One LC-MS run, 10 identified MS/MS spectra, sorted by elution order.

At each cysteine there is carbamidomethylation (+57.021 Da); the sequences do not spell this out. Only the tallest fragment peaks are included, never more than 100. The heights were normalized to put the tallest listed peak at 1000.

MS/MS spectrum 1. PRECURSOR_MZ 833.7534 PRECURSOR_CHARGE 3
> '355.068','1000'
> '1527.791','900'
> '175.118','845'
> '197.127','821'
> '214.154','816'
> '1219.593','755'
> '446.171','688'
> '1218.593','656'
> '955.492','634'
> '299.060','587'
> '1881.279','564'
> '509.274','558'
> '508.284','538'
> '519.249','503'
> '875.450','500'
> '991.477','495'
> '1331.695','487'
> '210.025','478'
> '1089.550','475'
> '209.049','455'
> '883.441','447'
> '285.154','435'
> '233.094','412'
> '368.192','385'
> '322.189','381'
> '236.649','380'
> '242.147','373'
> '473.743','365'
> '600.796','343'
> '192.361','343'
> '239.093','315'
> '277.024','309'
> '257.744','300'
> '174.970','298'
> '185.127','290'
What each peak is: 175.118: y1 +R, 519.249: y4 +NTE, 875.450: y7 +LKD, 1089.550: y9 +VD, 1218.593: y10 +E, 1331.695: y11 +I, 1527.791: y13 +PV, 242.147: b2 +QL, 600.796: y10-H2O^2, 508.284: b5-H2O, 509.274: b5-NH3, 214.154: a2, 285.154: int. LGN, 446.171: int. PSNM(ox), 1219.593: y10 13C
Peptide: QLGNLPSNM(ox)PVIEVDLKDNTER isolated at M+1 (high)
Theoretical neutral mass: 2497.2483 Da; Matched intensity: 49%; From protein: Uncharacterized protein (NITMOv2_2938, A0A0K2GEG3)

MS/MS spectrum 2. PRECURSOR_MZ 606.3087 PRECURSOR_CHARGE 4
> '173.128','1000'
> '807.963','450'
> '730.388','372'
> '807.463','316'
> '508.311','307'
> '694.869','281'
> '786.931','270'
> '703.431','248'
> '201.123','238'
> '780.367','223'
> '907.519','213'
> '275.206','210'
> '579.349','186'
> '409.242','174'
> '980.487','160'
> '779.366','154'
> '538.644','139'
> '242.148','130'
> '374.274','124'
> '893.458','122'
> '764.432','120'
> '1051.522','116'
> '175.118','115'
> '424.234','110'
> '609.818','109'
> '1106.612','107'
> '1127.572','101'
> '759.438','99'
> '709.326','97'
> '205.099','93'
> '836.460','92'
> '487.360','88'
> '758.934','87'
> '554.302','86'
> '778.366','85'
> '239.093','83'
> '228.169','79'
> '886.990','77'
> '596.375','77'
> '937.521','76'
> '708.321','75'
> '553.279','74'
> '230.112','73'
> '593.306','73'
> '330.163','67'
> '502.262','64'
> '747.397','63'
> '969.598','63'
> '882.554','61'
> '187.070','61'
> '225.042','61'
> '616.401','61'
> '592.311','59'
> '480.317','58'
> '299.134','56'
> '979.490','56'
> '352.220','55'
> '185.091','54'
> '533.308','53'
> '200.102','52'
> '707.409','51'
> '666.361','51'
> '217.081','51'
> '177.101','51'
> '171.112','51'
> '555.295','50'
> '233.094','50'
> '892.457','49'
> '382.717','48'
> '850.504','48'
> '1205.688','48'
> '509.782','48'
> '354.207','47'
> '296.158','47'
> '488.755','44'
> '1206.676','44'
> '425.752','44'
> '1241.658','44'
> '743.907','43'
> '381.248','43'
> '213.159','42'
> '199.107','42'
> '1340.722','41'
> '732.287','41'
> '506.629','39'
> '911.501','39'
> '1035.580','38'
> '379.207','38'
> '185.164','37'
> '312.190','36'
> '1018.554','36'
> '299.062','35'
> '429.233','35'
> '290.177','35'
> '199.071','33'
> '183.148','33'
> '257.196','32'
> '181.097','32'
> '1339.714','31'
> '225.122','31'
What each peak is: 175.118: y1 +R, 554.302: y5, 424.234: y7^2 +HR, 488.755: y8^2 +E, 553.279: y9^2 +E, 609.818: y10^2 +L, 666.361: y11^2 +L, 694.869: y12^2 +G, 730.388: y13^2 +A, 786.931: y14^2 +L, 836.460: y15^2 +V, 886.990: y16^2 +T, 937.521: y17^2 +T, 233.094: b2 +MT, 732.287: b7-H2O, 205.099: a2
Peptide: MTGEETTVLAGLLEEHRPQPGR isolated at M+1 (very high)
Theoretical neutral mass: 2420.2118 Da; Matched intensity: 19%; From protein: Formate dehydrogenase, gamma subunit (fdsG, A0A0K2GH83)

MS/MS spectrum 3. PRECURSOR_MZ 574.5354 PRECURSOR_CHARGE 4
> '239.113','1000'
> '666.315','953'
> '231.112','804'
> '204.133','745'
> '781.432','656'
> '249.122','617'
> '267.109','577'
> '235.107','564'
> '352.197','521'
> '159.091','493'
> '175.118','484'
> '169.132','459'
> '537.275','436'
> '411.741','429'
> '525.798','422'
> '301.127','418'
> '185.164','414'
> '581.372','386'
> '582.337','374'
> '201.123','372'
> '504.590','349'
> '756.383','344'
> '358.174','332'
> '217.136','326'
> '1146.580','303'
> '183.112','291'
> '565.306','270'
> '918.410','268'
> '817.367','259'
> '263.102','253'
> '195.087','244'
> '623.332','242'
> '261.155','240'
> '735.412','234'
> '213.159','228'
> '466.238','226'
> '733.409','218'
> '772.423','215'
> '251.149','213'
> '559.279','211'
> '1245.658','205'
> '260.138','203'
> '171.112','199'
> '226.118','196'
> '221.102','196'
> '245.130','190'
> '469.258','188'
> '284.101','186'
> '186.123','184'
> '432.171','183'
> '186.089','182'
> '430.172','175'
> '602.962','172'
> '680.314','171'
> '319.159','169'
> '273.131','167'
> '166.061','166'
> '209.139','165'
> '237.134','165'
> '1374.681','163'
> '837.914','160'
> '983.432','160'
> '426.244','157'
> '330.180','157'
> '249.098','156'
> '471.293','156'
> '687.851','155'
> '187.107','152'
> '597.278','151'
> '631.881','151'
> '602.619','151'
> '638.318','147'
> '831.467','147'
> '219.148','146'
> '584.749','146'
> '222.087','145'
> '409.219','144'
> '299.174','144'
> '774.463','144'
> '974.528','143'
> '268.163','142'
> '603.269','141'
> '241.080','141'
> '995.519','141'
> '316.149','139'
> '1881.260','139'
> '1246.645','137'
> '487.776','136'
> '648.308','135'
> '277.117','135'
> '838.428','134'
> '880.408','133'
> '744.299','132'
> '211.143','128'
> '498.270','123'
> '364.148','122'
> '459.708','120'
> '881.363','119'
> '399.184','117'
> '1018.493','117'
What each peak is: 261.155: y2 +NK, 471.293: y4 +PL, 774.463: y6 +FR, 974.528: y8 +EA, 487.776: y8^2, 1146.580: y10 +GD, 1245.658: y11 +V, 623.332: y11^2, 1374.681: y12 +E, 687.851: y12^2, 756.383: y13^2 +H, 504.590: y13^3, 837.914: y14^2 +Y, 602.619: y15^3 +M, 277.117: b2 +EF, 358.174: b3-H2O, 249.122: a2
Peptide: EFVLMYHEVGDEAFRPLNK isolated at M+1 (very high)
Theoretical neutral mass: 2293.1201 Da; Matched intensity: 15%; From protein: Plastocyanin-like domain-containing protein (NITMOv2_4529, A0A0K2GIY6)

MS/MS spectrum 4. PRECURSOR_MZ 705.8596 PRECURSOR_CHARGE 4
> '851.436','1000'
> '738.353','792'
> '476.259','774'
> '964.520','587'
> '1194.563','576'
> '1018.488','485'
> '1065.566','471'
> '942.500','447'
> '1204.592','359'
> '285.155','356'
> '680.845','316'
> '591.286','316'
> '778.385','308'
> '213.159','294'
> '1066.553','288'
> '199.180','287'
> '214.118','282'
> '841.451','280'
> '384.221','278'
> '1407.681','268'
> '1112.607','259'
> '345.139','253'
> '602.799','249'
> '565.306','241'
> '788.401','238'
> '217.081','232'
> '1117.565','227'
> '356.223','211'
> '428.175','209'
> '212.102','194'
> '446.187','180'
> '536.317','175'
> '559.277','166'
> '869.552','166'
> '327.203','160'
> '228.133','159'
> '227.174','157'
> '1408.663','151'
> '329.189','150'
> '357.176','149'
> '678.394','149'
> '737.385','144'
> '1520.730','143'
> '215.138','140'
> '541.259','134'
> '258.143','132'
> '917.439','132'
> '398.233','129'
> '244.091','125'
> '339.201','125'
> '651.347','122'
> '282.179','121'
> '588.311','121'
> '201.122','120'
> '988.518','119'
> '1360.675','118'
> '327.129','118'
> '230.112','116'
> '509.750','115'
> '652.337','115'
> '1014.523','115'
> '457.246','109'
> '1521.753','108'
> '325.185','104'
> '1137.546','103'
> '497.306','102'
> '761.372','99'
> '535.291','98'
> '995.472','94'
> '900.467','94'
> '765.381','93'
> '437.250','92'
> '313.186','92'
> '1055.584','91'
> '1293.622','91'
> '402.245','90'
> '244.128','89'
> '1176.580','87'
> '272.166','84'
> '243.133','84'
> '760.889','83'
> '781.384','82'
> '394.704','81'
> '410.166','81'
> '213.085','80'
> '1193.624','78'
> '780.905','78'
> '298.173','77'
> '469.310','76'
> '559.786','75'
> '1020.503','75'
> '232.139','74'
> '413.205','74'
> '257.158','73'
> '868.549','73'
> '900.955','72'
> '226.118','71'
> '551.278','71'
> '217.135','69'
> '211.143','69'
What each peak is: 437.250: y3 +VYR, 536.317: y4 +V, 651.347: y5 +D, 788.401: y6 +H, 394.704: y6^2, 917.439: y7 +E, 1018.488: y8 +T, 509.750: y8^2, 1204.592: y10 +SV, 602.799: y10^2, 652.337: y11^2 +V, 1360.675: y12 +G, 680.845: y12^2, 737.385: y13^2 +L, 780.905: y14^2 +S, 778.385: b7, 988.518: b9 +PL, 1117.565: b10 +E, 212.102: int. GPG, 226.118: int. GVS-H2O, 230.112: int. AAS, 244.128: int. GVS, 258.143: int. SLG
Peptide: KFYQGPGPLEAASLGVSVTEHDVVYR isolated at M+1 (very high)
Theoretical neutral mass: 2818.4290 Da; Matched intensity: 22%; From protein: Putative 2,3-bisphosphoglycerate-independent phosphoglycerate mutase (apgM, A0A0K2GIS0)

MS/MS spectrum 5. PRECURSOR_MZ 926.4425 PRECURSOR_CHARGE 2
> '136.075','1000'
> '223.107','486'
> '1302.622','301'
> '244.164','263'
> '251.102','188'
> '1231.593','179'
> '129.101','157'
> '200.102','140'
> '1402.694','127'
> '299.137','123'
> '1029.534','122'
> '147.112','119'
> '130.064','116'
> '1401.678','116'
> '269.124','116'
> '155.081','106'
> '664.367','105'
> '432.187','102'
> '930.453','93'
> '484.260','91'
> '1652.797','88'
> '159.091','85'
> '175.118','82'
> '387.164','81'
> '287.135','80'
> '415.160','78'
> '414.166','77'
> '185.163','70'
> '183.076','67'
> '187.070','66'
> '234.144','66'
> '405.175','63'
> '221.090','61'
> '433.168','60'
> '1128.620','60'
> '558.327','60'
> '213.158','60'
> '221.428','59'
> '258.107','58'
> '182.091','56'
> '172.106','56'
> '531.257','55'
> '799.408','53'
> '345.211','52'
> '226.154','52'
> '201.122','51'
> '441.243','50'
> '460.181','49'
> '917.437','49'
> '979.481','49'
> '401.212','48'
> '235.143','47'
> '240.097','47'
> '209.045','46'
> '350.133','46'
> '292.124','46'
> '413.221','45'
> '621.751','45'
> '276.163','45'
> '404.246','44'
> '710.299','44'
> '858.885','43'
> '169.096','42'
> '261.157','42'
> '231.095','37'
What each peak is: 175.118: y1 +R, 276.163: y2 +T, 413.221: y3 +H, 484.260: y4 +A, 799.408: y7 +AML, 930.453: y8 +M, 1029.534: y9 +V, 1231.593: y11 +SD, 1302.622: y12 +A, 1401.678: y13 +V, 200.102: b2 +QA, 287.135: b3 +S, 182.091: b2-H2O, 183.076: b2-NH3, 269.124: b3-H2O, 432.187: b4-H2O, 433.168: b4-NH3, 531.257: b5-H2O, 172.106: a2, 917.437: p-NH3^2, 223.107: int. SY-CO, 251.102: int. SY, 136.075: Imm-Y
Peptide: QASYVASDVMAMLAHTR isolated at M+1 (very high)
Theoretical neutral mass: 1849.8815 Da; Matched intensity: 54%; From protein: Glutamine--fructose-6-phosphate aminotransferase [isomerizing] (glmS, A0A0K2GGT3)

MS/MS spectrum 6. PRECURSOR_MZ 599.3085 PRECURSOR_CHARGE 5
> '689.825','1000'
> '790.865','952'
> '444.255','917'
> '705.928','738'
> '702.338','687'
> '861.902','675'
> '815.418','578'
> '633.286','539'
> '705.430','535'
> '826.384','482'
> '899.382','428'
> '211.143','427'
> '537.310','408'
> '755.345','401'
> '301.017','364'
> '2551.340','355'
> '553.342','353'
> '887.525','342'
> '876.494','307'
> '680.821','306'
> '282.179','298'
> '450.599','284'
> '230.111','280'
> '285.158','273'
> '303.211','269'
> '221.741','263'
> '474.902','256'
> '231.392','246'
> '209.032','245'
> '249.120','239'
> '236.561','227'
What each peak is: 444.255: y4, 702.338: y6 +EE, 815.418: y7 +I, 633.286: b12^2, 689.825: b13^2 +I, 755.345: b14^2 +M, 790.865: b15^2 +A, 826.384: b16^2 +A, 861.902: b17^2 +A, 680.821: b13-H2O^2
Peptide: DGHSHPAHISPEIMAAALAGIVIEEPATR isolated at M+2 (high)
Theoretical neutral mass: 2989.5080 Da; Matched intensity: 48%; From protein: Uncharacterized protein (NITMOv2_4758, A0A0K2GKH1)

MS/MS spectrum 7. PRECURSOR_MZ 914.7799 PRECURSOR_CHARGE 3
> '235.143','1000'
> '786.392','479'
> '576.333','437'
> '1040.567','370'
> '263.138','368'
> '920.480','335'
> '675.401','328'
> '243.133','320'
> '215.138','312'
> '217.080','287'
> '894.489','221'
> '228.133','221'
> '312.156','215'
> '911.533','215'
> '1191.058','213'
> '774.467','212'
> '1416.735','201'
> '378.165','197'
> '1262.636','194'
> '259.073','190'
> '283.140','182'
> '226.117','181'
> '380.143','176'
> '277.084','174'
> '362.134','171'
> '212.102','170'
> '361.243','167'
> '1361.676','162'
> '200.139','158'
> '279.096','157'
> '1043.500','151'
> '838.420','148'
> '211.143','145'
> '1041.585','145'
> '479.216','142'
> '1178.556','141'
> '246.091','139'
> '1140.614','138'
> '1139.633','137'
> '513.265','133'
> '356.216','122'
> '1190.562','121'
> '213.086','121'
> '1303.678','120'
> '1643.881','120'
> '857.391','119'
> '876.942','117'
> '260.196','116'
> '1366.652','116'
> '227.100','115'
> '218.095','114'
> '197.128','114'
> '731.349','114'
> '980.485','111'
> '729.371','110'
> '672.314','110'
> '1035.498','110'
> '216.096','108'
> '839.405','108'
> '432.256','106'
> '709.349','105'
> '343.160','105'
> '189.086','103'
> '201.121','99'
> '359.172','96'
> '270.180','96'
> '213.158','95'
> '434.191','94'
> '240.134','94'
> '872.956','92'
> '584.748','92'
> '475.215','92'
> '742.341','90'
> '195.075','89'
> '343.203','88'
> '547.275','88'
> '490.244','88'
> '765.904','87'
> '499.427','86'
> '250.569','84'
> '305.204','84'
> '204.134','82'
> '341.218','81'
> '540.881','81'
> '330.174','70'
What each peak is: 260.196: y2 +LK, 361.243: y3 +T, 576.333: y5 +SQ, 675.401: y6 +V, 774.467: y7 +V, 911.533: y8 +H, 1040.567: y9 +E, 1139.633: y10 +V, 1416.735: y12 +NY, 1643.881: y14 +NL, 872.956: y15^2 +T, 263.138: b2 +VY, 378.165: b3 +D, 479.216: b4 +T, 1191.058: b20^2, 894.489: y8-NH3, 235.143: a2, 362.134: int. YDT-H2O, 380.143: int. YDT
Peptide: VYDTLEM(ox)ETNLNYVEHVVSQTLK isolated at M+1 (very high)
Theoretical neutral mass: 2740.3266 Da; Matched intensity: 35%; From protein: Putative Deoxyhypusine synthase (NITMOv2_4302, A0A0K2GII3)

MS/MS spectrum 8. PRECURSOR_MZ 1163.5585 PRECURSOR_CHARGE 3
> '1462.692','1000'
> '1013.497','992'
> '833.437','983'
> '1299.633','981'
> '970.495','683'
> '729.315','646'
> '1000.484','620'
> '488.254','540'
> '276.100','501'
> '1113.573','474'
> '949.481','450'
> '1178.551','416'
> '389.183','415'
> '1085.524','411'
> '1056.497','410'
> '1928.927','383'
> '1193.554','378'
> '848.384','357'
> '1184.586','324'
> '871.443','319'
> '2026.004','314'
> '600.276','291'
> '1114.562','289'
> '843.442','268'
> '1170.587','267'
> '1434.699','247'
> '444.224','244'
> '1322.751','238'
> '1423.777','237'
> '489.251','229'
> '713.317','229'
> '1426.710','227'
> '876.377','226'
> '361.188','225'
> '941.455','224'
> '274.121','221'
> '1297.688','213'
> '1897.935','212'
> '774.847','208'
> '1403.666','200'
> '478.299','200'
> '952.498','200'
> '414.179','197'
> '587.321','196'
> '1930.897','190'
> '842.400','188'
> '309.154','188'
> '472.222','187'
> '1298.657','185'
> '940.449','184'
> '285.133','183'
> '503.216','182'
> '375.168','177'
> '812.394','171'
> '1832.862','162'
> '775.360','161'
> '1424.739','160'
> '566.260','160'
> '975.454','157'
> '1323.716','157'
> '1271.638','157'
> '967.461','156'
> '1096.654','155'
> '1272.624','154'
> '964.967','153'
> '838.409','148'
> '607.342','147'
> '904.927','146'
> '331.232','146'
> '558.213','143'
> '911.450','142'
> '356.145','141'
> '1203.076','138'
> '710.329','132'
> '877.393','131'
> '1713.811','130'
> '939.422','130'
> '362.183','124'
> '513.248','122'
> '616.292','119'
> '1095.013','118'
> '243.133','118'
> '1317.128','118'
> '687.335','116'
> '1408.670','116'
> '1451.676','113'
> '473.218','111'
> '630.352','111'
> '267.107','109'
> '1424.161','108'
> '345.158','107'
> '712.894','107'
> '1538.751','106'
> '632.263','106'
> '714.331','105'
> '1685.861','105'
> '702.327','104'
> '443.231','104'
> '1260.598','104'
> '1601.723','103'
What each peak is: 331.232: y3 +LAK, 478.299: y4 +F, 607.342: y5 +E, 833.437: y7 +PE, 970.495: y8 +H, 1085.524: y9 +D, 1184.586: y10 +V, 1297.688: y11 +L, 1426.710: y12 +E, 1928.927: y17, 964.967: y17^2, 2026.004: y18 +P, 1013.497: y18^2, 1095.013: y19^2 +Y, 276.100: b3 +SGM, 389.183: b4 +I, 488.254: b5 +V, 587.321: b6 +V, 871.443: b8 +FH, 1000.484: b9 +E, 1113.573: b10 +L, 1170.587: b11 +G, 1299.633: b12 +E, 1462.692: b13 +Y, 1713.811: b16 +PPG, 967.461: b18^2 +GY, 952.498: y8-H2O, 1193.554: b22-NH3^2, 361.188: a4, 1271.638: a12, 1434.699: a13, 243.133: int. EL, 267.107: int. HE, 285.133: int. FH, 309.154: int. PPGG, 356.145: int. PEE, 600.276: int. PPGGYQ, 616.292: int. PEEFL, 632.263: int. PGGYQE, 687.335: int. PEEFLA
Peptide: SGMIVVFHELGEYPPGGYQELVDHPEEFLAK isolated at M+1 (very high)
Theoretical neutral mass: 3486.6806 Da; Matched intensity: 55%; From protein: Uncharacterized protein (NITMOv2_4067, A0A0K2GHQ1)

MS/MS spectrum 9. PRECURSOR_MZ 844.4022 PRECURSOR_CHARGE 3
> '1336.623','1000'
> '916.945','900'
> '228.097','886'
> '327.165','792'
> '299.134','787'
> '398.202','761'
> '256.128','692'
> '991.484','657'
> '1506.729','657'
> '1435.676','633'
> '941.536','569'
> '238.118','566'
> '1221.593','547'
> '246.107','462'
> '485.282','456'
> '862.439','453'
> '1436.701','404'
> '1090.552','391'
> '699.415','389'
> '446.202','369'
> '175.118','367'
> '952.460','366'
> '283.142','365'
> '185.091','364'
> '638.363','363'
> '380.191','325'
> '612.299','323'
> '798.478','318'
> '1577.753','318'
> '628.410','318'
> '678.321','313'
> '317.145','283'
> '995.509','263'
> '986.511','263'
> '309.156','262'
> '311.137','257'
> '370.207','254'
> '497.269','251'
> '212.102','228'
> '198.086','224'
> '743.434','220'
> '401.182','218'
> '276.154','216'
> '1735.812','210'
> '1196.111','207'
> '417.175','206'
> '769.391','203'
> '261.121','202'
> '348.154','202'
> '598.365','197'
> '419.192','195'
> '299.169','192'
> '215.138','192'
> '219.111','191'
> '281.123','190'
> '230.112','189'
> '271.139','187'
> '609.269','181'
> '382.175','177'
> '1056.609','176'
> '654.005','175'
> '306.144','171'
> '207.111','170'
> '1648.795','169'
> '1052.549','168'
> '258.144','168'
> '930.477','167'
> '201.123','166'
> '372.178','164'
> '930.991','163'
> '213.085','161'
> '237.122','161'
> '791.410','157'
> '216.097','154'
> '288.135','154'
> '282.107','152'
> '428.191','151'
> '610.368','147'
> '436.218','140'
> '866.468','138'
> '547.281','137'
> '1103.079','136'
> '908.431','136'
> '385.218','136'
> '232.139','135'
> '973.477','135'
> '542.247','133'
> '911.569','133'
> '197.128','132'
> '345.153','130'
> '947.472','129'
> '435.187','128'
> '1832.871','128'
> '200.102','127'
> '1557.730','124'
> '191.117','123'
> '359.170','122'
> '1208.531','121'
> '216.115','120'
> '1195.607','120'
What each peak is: 276.154: y2 +EK, 547.281: y4 +RD, 678.321: y5 +M, 791.410: y6 +I, 862.439: y7 +A, 991.484: y8 +E, 1090.552: y9 +V, 1221.593: y10 +M, 1336.623: y11 +D, 1435.676: y12 +V, 1506.729: y13 +A, 1577.753: y14 +A, 1648.795: y15 +A, 1735.812: y16 +S, 1832.871: y17 +P, 916.945: y17^2, 952.460: y18^2 +A, 246.107: b3 +TGS, 317.145: b4 +A, 258.144: y2-H2O, 973.477: y8-H2O, 908.431: y17-NH3^2, 228.097: b3-H2O, 299.134: b4-H2O, 446.202: b5-H2O, 609.269: b6-H2O, 198.086: int. GSA-H2O, 212.102: int. SAA-H2O, 216.097: int. GSA, 230.112: int. SAA, 238.118: int. APS-H2O, 256.128: int. APS, 288.135: int. SAF-H2O, 306.144: int. SAF, 327.165: int. APSA, 382.175: int. AFY, 398.202: int. PSAAA, 417.175: int. AVDM, 419.192: int. YAPS, 497.269: int. PSAAAV
Peptide: TGSAFYAPSAAAVDMVEAIMRDEK isolated at M+1 (very high)
Theoretical neutral mass: 2529.1880 Da; Matched intensity: 55%; From protein: Malate dehydrogenase (mdh, A0A0K2GHM5)

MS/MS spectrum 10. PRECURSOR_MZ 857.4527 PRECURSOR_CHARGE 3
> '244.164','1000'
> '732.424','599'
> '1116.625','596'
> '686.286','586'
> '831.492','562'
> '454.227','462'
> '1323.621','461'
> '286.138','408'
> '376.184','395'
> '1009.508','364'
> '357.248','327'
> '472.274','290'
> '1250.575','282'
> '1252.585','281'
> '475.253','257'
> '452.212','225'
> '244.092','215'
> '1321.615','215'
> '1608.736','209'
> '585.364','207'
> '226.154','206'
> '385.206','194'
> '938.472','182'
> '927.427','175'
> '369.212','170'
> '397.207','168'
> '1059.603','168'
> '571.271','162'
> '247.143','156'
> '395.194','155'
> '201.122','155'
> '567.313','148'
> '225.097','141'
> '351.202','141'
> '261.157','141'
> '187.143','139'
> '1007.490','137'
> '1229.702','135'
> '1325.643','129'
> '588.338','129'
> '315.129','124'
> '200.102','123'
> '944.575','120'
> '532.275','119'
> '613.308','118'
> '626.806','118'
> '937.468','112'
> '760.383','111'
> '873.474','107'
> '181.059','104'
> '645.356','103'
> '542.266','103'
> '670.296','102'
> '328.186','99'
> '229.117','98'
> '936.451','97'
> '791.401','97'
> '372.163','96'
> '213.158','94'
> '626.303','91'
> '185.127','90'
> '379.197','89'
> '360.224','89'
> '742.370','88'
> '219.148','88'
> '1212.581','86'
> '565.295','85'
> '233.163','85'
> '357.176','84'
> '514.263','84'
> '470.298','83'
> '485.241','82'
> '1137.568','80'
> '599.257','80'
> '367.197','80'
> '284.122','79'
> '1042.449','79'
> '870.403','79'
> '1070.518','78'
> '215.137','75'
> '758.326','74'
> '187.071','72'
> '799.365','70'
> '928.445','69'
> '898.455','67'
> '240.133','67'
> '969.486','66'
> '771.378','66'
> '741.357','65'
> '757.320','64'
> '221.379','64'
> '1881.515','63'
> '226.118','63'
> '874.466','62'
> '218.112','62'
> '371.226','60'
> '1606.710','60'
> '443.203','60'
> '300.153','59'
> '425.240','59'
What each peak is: 244.164: y2 +PK, 357.248: y3 +L, 472.274: y4 +D, 585.364: y5 +L, 732.424: y6 +F, 831.492: y7 +V, 944.575: y8 +I, 1059.603: y9 +D, 1116.625: y10 +G, 1229.702: y11 +L, 514.263: b10^2, 226.154: y2-H2O, 284.122: b3-H2O, 397.207: b4-H2O, 454.227: b5-H2O, 567.313: b6-H2O, 791.401: b8-H2O, 938.472: b9-H2O, 1009.508: b10-H2O, 1137.568: b11-H2O, 1252.585: b12-H2O, 626.806: b12-H2O^2, 1323.621: b13-H2O, 185.127: int. AL, 187.071: int. DA, 187.143: int. TI-CO, 200.102: int. AQ, 201.122: int. IS, 213.158: int. IV, 215.137: int. TI, 219.148: int. VF-CO, 225.097: int. SH, 229.117: int. DI, 233.163: int. FL-CO, 244.092: int. QD, 247.143: int. VF, 261.157: int. FL, 286.138: int. LGD, 300.153: int. DAL, 315.129: int. AQD, 328.186: int. DIV, 357.176: int. DALG, 360.224: int. IVF, 371.226: int. IGIS, 372.163: int. SHF, 376.184: int. FLD, 385.206: int. GDIV, 443.203: int. SHFA, 475.253: int. DIVF
Peptide: Q(deam)ATIGISHFAQDALGDIVFLDLPK (high)
Theoretical neutral mass: 2569.3428 Da; Matched intensity: 64%; From protein: Glycine cleavage system H protein (gcvH, A0A0K2GBJ0)

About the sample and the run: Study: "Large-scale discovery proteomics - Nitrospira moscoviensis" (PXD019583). Taxonomy: Nitrospira moscoviensis. The sample: run type: fraction series; strain: M-1; genome: NZ_CP011801.1; material: cells; medium: NOB mineral salts medium with nitrite; setting: membrane bioreactor, steady state; extract: soluble protein fraction, high pH reversed-phase fractionated; fraction: high pH fraction 6. Cleaved with trypsin. MS instrument: Q Exactive.